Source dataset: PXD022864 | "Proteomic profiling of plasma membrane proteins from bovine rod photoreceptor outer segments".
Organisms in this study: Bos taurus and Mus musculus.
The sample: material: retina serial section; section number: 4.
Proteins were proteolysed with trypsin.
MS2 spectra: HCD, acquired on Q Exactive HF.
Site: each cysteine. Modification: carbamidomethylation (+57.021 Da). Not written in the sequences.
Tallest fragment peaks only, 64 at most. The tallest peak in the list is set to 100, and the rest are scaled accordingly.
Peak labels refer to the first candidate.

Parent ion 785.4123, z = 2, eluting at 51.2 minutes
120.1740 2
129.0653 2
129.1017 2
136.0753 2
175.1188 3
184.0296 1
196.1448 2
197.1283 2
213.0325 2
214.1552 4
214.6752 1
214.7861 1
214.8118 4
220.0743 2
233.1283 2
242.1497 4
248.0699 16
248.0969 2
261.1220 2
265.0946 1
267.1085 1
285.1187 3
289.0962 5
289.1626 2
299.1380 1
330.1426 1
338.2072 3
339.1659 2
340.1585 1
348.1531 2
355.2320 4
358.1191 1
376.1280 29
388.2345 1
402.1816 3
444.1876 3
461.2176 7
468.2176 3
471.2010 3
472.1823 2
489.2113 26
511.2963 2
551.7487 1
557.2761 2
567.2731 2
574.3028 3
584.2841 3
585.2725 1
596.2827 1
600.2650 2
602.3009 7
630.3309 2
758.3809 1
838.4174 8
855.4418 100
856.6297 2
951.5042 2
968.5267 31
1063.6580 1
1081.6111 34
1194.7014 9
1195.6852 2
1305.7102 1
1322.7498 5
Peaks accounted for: 175.1188 -> y1; 214.1552 -> int. QI-CO; 220.0743 -> a2; 242.1497 -> int. QI; 248.0699 -> b2; 289.0962 -> int. CQ; 289.1626 -> y2; 340.1585 -> int. PQN; 355.2320 -> int. QII; 358.1191 -> b3-H2O; 376.1280 -> b3; 388.2345 -> y3; 402.1816 -> int. CQI; 461.2176 -> a4; 468.2176 -> int. PQNQ; 471.2010 -> b4-H2O; 472.1823 -> b4-NH3; 489.2113 -> b4; 574.3028 -> a5; 584.2841 -> b5-H2O; 585.2725 -> b5-NH3; 602.3009 -> b5; 630.3309 -> y5; 838.4174 -> y7-NH3; 855.4418 -> y7; 951.5042 -> y8-NH3; 968.5267 -> y8; 1081.6111 -> y9; 1194.7014 -> y10; 1322.7498 -> y11
Sequence: SCQIIIPQNQVNR (99%)
Chemical formula: C65H112N22O21S
Monoisotopic mass: 1568.8093 Da
Bond coverage: 9 of 12
Neutral mass: 1568.810 Da
Residues the ladder does not order: S1-C2, P7-Q8, N9-Q10